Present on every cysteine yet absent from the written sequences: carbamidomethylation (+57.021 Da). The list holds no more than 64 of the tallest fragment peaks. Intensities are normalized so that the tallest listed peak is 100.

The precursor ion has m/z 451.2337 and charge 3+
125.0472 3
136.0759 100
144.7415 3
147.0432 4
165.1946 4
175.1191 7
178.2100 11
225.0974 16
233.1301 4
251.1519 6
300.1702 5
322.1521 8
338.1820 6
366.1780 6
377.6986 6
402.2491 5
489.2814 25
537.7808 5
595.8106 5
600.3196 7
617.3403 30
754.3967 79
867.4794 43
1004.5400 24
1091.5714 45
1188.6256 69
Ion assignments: 175.1191 y1 +R; 402.2491 y3 +LN; 489.2814 y4 +S; 617.3403 y5 +Q; 754.3967 y6 +H; 377.6986 y6²⁺; 867.4794 y7 +I; 1004.5400 y8 +H; 1091.5714 y9 +S; 1188.6256 y10 +P; 300.1702 y5-H2O²⁺; 537.7808 y9-NH3²⁺; 233.1301 a2; 225.0974 internal SH; 251.1519 internal HI; 322.1521 internal PSH; 338.1820 internal SHI; 136.0759 imm. Y
Assignment: YPSHIHQSLNR
Estimated probability: 0.99
Also possible: none close
Mods: none | Calculated monoisotopic mass: 1350.6793 Da | Bond coverage: 9 of 10 | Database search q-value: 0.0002 | Protein's organism: Trichoplusia ni | Residues the ladder does not order: L9-N10

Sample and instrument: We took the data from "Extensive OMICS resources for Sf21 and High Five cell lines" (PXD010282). The study covers Spodoptera frugiperda and Trichoplusia ni. Sample conditions: strain: High Five; material: cells; extract: tryptic peptides, high pH reversed-phase prefractionated; method: MaxQuant Andromeda peak list, HCD FTMS. Protease for the digest: trypsin. Peaks come from MaxQuant's processed lists, in which most multiply charged fragments are given as 1+.